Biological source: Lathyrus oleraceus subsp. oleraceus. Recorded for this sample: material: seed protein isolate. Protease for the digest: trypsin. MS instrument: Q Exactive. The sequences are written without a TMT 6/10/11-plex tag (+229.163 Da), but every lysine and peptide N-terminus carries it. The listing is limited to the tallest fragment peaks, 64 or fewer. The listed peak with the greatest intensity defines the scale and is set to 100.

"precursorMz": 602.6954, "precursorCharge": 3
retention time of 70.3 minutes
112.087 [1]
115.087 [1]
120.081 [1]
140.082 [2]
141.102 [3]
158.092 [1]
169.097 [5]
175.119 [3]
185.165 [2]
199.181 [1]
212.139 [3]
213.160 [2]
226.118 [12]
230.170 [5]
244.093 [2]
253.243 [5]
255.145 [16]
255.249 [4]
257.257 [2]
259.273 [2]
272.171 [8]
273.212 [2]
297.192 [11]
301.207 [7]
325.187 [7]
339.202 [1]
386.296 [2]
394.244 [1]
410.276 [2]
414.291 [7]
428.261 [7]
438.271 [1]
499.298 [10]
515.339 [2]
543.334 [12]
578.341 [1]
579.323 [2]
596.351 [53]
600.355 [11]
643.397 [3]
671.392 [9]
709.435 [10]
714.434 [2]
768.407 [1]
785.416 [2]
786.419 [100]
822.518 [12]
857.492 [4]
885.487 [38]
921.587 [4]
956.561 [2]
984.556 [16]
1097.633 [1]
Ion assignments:
- y1+, 175.119
- y2+, 272.171
- y4+, 428.261
- y5+, 499.298
- y6+, 596.351
- y7+, 709.435
- y8+, 822.518
- y9+, 921.587
- b1+, 301.207
- b2+, 414.291
- b3+, 543.334
- b4+, 600.355
- b5+, 671.392
- b6+, 786.419
- b7+, 885.487
- b8+, 984.556
- b9+, 1097.633
- y1-NH3+, 158.092
- y2-NH3+, 255.145
- y6-NH3+, 579.323
- b6-H2O+, 768.407
- a1+, 273.212
- a2+, 386.296
- a3+, 515.339
- a5+, 643.397
- a7+, 857.492
- a8+, 956.561
- internal PA-CO, 141.102
- internal PA, 169.097
- internal VI-CO, 185.165
- internal VI, 213.160
- internal PAG, 226.118
- internal GAD, 244.093
- internal PAGV, 325.187
- internal IPAG, 339.202
- Imm-R-NH3, 112.087
- cleaved tag, 230.170
Peptide candidates:
* ALEGADVVIIPAGVPR [99%]
Mods: only the fixed ones
Mass error: +1.7 ppm
Matched intensity: 90%
Bonds covered: 14 of 15
Organism: Pisum sativum
Order not shown by the fragments: G13-V14